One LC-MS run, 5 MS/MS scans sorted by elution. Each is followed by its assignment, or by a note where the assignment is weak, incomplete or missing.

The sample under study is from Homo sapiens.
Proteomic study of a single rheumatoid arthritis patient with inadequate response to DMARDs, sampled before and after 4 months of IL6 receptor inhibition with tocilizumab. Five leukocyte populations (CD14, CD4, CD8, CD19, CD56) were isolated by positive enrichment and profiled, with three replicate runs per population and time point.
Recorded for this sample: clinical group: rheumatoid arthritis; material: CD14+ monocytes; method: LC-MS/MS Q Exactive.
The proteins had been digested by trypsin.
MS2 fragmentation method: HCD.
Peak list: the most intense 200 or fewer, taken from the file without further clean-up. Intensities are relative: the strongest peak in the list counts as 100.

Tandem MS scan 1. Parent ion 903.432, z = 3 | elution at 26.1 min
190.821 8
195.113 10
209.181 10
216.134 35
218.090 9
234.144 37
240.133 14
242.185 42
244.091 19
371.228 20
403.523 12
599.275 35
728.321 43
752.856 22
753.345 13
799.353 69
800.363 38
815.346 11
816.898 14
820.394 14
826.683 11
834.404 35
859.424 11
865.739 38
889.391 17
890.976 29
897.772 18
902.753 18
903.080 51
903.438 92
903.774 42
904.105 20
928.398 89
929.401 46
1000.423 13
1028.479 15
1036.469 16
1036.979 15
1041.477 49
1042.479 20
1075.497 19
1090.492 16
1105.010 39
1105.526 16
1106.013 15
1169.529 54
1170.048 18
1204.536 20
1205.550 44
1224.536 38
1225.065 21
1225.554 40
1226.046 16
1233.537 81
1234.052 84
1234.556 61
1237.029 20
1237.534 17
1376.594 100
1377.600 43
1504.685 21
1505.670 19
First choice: LKEEGNEQFKKGDYIEAESSYSR at M+1 - more likely than not; alternatively LKEEGN(deam)EQFKKGDYIEAESSYSR - less likely; alternatively LKEEGNEQ(deam)FKKGDYIEAESSYSR - less likely
Species: Homo sapiens; Measured neutral mass: 2707.274 Da (M+1 peak)
Explained peaks (top candidate): 242.185: b2; 244.091: internal NE; 371.228: b3; 599.275: y5; 728.321: y6; 752.856: y13^2+; 799.353: y7; 800.363: y7 isotope; 816.898: y14^2+; 928.398: y8; 929.401: y8 isotope; 1041.477: y9; 1042.479: y9 isotope; 1075.497: b9; 1204.536: y10; 1205.550: y10 isotope; 1224.536: y21-H2O^2+; 1233.537: y21^2+; 1376.594: y12; 1377.600: y12 isotope; 1504.685: y13

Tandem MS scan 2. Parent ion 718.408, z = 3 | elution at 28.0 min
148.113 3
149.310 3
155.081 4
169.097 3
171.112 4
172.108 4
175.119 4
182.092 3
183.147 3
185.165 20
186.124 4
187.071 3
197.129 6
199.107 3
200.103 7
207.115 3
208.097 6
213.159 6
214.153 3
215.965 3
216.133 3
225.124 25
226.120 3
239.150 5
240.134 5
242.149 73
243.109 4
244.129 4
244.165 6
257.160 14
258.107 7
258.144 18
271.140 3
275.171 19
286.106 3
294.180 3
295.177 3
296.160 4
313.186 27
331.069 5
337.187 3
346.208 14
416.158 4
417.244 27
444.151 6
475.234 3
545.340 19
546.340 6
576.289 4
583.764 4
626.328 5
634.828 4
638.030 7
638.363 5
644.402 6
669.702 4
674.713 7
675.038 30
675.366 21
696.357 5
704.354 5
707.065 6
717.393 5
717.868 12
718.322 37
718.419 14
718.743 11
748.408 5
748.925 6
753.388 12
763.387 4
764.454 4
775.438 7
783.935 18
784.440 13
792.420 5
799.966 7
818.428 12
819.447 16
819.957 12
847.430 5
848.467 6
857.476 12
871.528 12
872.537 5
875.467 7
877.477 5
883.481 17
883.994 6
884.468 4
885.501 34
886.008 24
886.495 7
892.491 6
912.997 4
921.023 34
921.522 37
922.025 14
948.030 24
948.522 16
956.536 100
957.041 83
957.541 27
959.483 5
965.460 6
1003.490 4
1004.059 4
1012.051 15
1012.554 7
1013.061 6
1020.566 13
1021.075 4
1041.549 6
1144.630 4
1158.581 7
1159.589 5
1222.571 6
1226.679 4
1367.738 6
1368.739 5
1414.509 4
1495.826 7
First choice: LQAAGNAVKRASDNLVKAAQK - almost certain
Calculated monoisotopic mass: 2152.2076 Da; Species: Homo sapiens; Measured neutral mass: 2152.202 Da
Explained peaks: 171.112: internal AV; 172.108: internal QA-CO; 185.165: internal LV-CO; 200.103: internal QA; 213.159: internal LV; 214.153: a2; 225.124: b2-NH3; 242.149: b2; 243.109: internal AGN; 257.160: y2-H2O; 258.144: y2-NH3; 271.140: internal QAA; 275.171: y2; 295.177: b3-H2O; 296.160: b3-NH3; 313.186: b3; 346.208: y3; 417.244: y4; 545.340: y5; 546.340: y5 isotope; 626.328: b7; 638.030: y19^3+; 638.363: y19^3+ isotope; 644.402: y6; 764.454: y14^2+; 799.966: y15^2+; 871.528: y8; 872.537: y8 isotope; 885.501: y17^2+; 886.008: y17^2+ isotope; 921.023: y18^2+; 921.522: y18^2+ isotope; 922.025: y18^2+ 2nd isotope; 948.030: y19-NH3^2+; 956.536: y19^2+; 957.041: y19^2+ isotope; 957.541: y19^2+ 2nd isotope; 1004.059: b20^2+; 1012.051: y20-NH3^2+; 1012.554: y20-NH3^2+ isotope; 1013.061: y20-NH3^2+ 2nd isotope; 1020.566: y20^2+; 1021.075: y20^2+ isotope; 1144.630: y11

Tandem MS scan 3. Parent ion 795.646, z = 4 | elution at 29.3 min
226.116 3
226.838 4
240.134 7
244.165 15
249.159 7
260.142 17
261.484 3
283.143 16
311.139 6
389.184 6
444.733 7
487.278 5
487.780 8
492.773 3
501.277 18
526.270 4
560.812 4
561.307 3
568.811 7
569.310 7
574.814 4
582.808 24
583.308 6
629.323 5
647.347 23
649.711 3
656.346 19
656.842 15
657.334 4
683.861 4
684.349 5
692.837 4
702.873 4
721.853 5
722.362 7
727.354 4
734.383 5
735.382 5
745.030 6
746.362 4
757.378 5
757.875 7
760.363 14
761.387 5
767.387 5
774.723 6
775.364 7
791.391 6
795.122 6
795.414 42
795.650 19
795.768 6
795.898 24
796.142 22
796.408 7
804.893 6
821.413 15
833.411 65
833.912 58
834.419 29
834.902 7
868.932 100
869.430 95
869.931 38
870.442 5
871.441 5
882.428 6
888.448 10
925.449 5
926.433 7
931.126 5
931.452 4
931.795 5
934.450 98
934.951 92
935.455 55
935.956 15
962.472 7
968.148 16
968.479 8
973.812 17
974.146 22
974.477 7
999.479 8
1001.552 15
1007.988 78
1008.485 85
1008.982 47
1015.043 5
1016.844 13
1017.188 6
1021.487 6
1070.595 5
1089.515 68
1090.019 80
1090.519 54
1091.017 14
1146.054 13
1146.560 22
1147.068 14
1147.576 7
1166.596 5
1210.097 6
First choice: MKEKQDKIYFMAGSSRKEAESSPFVER at M+1 - highly likely
Calculated monoisotopic mass: 3177.5587 Da; Species: Homo sapiens; Measured neutral mass: 3178.555 Da (M+1 peak)
Explained peaks: 260.142: b2; 283.143: internal YF-CO; 311.139: internal YF; 389.184: b3; 444.733: b7^2+; 501.277: b8^2+; 582.808: b9^2+; 583.308: b9^2+ isotope; 647.347: y5; 656.346: b10^2+; 656.842: b10^2+ isotope; 721.853: b11^2+; 734.383: y6; 735.382: y6 isotope; 757.378: b12^2+; 757.875: b12^2+ isotope; 760.363: b6; 761.387: y13^2+; 804.893: y14^2+; 821.413: y7; 833.411: y15^2+; 833.912: y15^2+ isotope; 834.419: y15^2+ 2nd isotope; 868.932: y16^2+; 869.430: y16^2+ isotope; 869.931: y16^2+ 2nd isotope; 871.441: b7-NH3; 888.448: b7; 925.449: y17-H2O^2+; 934.450: y17^2+; 934.951: y17^2+ isotope; 935.455: y17^2+ 2nd isotope; 935.956: y17^2+ 3rd isotope; 973.812: y25^3+; 974.146: y25^3+ isotope; 974.477: y25^3+ 2nd isotope; 999.479: y18-NH3^2+; 1001.552: b8; 1007.988: y18^2+; 1008.485: y18^2+ isotope; 1008.982: y18^2+ 2nd isotope; 1021.487: y9; 1089.515: y19^2+; 1090.019: y19^2+ isotope; 1090.519: y19^2+ 2nd isotope; 1091.017: y19^2+ 3rd isotope; 1146.054: y20^2+; 1146.560: y20^2+ isotope; 1147.068: y20^2+ 2nd isotope; 1147.576: y20^2+ 3rd isotope; 1210.097: y21^2+

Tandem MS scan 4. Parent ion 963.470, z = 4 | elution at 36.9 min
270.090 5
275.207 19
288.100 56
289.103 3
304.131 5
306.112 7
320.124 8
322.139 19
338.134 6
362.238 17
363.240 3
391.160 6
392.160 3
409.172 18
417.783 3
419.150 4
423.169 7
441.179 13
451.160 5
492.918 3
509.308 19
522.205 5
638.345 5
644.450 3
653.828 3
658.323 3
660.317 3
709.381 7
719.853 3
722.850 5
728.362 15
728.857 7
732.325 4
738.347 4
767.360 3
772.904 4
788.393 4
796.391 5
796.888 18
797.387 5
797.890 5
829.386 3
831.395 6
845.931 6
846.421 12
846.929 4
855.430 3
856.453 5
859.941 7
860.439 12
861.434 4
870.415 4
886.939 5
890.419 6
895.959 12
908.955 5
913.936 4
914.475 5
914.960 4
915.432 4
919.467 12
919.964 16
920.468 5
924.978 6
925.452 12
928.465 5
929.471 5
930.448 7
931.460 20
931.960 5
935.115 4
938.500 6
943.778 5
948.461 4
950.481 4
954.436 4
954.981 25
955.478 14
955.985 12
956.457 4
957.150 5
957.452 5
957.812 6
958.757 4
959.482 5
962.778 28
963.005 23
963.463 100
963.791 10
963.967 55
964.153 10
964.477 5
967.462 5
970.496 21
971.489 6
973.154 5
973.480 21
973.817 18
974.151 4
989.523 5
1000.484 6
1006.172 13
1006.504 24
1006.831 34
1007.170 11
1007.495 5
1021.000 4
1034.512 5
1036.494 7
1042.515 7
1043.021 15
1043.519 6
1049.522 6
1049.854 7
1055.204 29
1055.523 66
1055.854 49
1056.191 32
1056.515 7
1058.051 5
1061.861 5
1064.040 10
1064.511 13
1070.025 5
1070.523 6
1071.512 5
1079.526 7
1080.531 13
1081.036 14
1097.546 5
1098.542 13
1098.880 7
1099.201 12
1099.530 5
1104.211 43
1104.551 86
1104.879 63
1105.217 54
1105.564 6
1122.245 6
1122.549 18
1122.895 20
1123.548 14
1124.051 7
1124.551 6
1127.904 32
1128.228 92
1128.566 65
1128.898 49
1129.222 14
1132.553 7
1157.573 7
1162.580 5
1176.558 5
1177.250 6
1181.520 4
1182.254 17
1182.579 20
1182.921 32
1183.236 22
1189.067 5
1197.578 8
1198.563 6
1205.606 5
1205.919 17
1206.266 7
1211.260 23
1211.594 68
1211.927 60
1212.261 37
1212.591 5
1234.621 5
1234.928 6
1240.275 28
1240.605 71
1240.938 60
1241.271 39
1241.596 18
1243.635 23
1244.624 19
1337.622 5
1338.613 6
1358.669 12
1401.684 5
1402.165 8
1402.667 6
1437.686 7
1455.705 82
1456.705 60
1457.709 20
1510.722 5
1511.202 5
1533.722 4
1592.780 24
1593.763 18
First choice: MSSYAFFVQTC(cam)REEHKKKHPDSSVNFAEFSKK at M+1 - highly likely
Calculated monoisotopic mass: 3848.8403 Da; Species: Homo sapiens; Measured neutral mass: 3849.851 Da (M+1 peak)
Explained peaks: 275.207: y2; 288.100: b3-H2O; 289.103: b3-H2O isotope; 304.131: internal SYA-H2O; 306.112: b3; 320.124: internal SSY-H2O; 322.139: internal SYA; 338.134: internal SSY; 362.238: y3; 363.240: y3 isotope; 409.172: internal SSYA; 451.160: b4-H2O; 509.308: y4; 522.205: b5-H2O; 638.345: y5; 709.381: y6; 719.853: y13-NH3^2+; 728.362: y13^2+; 796.888: y14^2+; 797.387: y14^2+ isotope; 797.890: y14^2+ 2nd isotope; 831.395: b20^3+; 856.453: y7; 886.939: y29^4+; 924.978: y16^2+; 930.448: y23^3+; 970.496: y8; 973.154: y24^3+; 973.480: y24^3+ isotope; 973.817: y24^3+ 2nd isotope; 974.151: y24^3+ 3rd isotope; 1006.172: y25^3+; 1006.504: y25^3+ isotope; 1006.831: y25^3+ 2nd isotope; 1007.170: y25^3+ 3rd isotope; 1055.204: y26^3+; 1071.512: b27^3+; 1104.211: y27^3+; 1104.551: y27^3+ isotope; 1104.879: y27^3+ 2nd isotope; 1105.217: y27^3+ 3rd isotope; 1127.904: y28^3+; 1182.254: y29^3+; 1182.579: y29^3+ isotope; 1182.921: y29^3+ 2nd isotope; 1189.067: b19-H2O^2+; 1211.260: y30^3+; 1211.594: y30^3+ isotope; 1211.927: y30^3+ 2nd isotope; 1212.261: y30^3+ 3rd isotope; 1240.275: y31^3+; 1240.605: y31^3+ isotope; 1240.938: y31^3+ 2nd isotope; 1241.271: y31^3+ 3rd isotope; 1243.635: y11; 1338.613: b22-H2O^2+; 1358.669: y12; 1437.686: y13-H2O; 1455.705: y13; 1456.705: y13 isotope; 1457.709: y13 2nd isotope; 1592.780: y14

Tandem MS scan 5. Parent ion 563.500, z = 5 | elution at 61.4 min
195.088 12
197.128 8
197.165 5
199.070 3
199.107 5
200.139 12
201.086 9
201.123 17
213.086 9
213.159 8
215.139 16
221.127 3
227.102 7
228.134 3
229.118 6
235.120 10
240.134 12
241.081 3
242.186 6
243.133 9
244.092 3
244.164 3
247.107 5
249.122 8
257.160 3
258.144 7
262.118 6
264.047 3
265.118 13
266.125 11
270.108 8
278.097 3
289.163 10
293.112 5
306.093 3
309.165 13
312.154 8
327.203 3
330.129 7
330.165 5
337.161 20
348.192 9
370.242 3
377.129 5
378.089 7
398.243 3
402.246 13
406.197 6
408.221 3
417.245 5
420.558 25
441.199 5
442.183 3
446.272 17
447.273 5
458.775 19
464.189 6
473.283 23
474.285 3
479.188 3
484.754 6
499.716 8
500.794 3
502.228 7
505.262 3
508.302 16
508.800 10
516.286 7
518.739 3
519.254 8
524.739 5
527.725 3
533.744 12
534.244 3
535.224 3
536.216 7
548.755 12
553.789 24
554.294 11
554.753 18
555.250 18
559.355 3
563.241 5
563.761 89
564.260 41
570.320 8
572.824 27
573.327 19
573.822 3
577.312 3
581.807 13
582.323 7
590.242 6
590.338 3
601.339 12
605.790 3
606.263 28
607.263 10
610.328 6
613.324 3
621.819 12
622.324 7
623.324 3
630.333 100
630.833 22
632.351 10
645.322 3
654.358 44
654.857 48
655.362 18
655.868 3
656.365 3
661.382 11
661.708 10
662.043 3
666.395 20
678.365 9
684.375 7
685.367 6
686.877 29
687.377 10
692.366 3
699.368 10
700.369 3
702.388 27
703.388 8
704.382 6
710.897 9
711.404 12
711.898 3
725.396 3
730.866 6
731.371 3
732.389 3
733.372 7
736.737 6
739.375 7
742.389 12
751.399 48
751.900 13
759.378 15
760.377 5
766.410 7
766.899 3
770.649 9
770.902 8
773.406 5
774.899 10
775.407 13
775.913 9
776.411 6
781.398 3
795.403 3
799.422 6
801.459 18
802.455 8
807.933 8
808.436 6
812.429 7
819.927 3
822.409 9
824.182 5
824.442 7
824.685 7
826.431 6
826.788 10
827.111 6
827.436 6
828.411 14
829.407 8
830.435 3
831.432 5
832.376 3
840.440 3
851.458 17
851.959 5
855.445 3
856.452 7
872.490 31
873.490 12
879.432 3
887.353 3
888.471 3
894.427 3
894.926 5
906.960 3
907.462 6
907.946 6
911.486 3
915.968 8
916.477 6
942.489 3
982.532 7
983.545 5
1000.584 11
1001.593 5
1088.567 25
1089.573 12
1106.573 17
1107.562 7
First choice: AAGHPGDPESQQRLAQVAKAVTQALNR - almost certain
Calculated monoisotopic mass: 2812.4692 Da; Species: Homo sapiens; Measured neutral mass: 2812.464 Da
Explained peaks: 289.163: y2; 309.165: a4; 337.161: b4; 402.246: y3; 473.283: y4; 474.285: y4 isotope; 500.794: y9^2+; 601.339: y5; 606.263: b7; 607.263: b7 isotope; 661.382: y18^3+; 684.375: y6-H2O; 685.367: y6-NH3; 702.388: y6; 703.388: y6 isotope; 704.382: y19^3+; 736.737: y20^3+; 801.459: y7; 822.409: b16^2+; 826.431: y23^3+; 872.490: y8; 873.490: y8 isotope; 907.462: b18^2+; 1000.584: y9; 1001.593: y9 isotope